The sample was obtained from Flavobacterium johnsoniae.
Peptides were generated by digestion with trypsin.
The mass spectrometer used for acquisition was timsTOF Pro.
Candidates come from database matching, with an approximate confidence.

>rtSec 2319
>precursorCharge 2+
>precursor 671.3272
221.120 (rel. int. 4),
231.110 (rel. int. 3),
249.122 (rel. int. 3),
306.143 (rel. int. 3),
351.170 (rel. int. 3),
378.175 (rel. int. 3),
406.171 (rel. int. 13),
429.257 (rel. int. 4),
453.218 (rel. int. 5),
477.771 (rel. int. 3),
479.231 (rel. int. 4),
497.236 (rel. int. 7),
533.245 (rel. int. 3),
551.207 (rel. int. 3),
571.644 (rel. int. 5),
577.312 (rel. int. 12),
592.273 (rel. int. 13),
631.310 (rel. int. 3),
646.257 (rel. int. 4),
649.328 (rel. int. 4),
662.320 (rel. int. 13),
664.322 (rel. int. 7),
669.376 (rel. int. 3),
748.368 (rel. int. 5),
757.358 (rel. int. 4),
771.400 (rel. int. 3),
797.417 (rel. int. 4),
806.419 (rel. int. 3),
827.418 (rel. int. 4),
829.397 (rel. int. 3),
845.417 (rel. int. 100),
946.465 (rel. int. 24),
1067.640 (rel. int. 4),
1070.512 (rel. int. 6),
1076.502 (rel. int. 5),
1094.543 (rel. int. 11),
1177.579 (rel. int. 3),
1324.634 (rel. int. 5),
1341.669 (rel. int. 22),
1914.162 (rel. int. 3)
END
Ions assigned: 406.171 -> y3 +HSY; 592.273 -> y5 +SV; 748.368 -> y7 +GV; 845.417 -> y8 +P; 946.465 -> y9 +T; 249.122 -> b2 +FT; 497.236 -> b4 +FT; 827.418 -> y8-H2O; 231.110 -> b2-H2O; 378.175 -> b3-H2O; 479.231 -> b4-H2O; 662.320 -> parent-H2O++; 577.312 -> int(PGVSVH)
Top hit: FTFTPGVSVHSY, very strong
PTMs: none; Formula: C64H88N14O18; Precursor error: -0.2 ppm; Matched intensity: 61%; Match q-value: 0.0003; Taxon: Flavobacterium johnsoniae; Observed mass: 1340.640 Da